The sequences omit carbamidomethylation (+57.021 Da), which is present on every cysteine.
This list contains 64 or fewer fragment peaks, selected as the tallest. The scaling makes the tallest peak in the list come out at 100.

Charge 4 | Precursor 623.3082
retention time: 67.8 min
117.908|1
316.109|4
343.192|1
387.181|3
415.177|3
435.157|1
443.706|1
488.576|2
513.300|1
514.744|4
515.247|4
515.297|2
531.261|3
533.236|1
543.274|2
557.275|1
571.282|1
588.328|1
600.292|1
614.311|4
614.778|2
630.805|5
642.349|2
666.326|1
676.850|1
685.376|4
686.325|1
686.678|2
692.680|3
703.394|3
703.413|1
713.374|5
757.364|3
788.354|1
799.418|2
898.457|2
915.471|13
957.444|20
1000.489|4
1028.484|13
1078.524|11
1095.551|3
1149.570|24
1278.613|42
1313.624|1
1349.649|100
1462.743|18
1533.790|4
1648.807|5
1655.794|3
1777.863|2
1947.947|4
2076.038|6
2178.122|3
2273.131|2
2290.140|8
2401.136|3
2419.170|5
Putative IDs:
1. AEDVKGIEDALAEAYPDWSVRR, firm
Elemental formula: C109H168N30O37
Theoretical neutral mass: 2489.2187 Da
Backbone bonds with an ion: 16 of 21
Observed mass: 2489.204 Da
Order not fixed by the main ion series: P16-D17, W18-R22
Labelled peaks:
mz,ion
1349.649,y11
1278.613,y10
1149.570,y9
957.444,b9
1462.743,y12
915.471,y7
1028.484,b10
1078.524,y8
2290.140,y20
2076.038,y18
2419.170,y21
1648.807,y14
713.374,b7
630.805,y10-H2O²⁺
1947.947,y17
515.247,b10²⁺ 13C
685.376,y5-H2O
514.744,b10²⁺
1000.489,a10
316.109,b3
1533.790,y13
692.680,y18³⁺
703.394,y5
415.177,b4
1655.794,b16-NH3
2401.136,y21-H2O
531.261,y8-NH3²⁺
543.274,b5
2273.131,y20-NH3
1777.863,y15
898.457,y7-NH3
343.192,y5-H2O²⁺
600.292,b6
666.326,y11-H2O²⁺
571.282,b11²⁺

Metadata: Cleaved with trypsin.